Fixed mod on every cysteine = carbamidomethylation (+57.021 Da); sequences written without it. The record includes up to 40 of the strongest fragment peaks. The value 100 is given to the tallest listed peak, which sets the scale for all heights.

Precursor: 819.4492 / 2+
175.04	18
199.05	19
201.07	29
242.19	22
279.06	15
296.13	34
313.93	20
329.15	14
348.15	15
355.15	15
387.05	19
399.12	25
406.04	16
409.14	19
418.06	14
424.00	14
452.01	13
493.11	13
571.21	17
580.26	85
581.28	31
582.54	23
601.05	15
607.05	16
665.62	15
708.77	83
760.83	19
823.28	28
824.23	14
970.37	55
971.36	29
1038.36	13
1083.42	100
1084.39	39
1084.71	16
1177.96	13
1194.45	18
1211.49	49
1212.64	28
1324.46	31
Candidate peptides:
1. LSILQLFQDYELR [99%]
Modified residues: none; Formula: C76H120N18O22; Error: +0.8 ppm; Share of listed intensity explained: 59%; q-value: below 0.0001; Measured neutral mass: 1636.884 Da; Residues whose order the peaks leave open: L1-S2, Q8-D9, Y10-L12
Marked peaks: 1083.42 y8 | 580.26 y4 | 970.37 y7 | 1211.49 y9 | 1084.39 y8 isotope | 296.13 b3-H2O | 1324.46 y10 | 581.28 y4 isotope | 201.07 b2 | 971.36 y7 isotope | 1212.64 y9 isotope | 823.28 y6 | 399.12 y3-H2O or a4 | 409.14 b4-H2O | 175.04 y1 | 1194.45 y9-NH3 | 824.23 y6 isotope

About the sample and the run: Organism(s): Trichodesmium erythraeum IMS101. Experimental condition: strain: IMS101. Cleaved with trypsin. Source instrument: Orbitrap Fusion. Expect fragment mass errors of up to 0.5 m/z.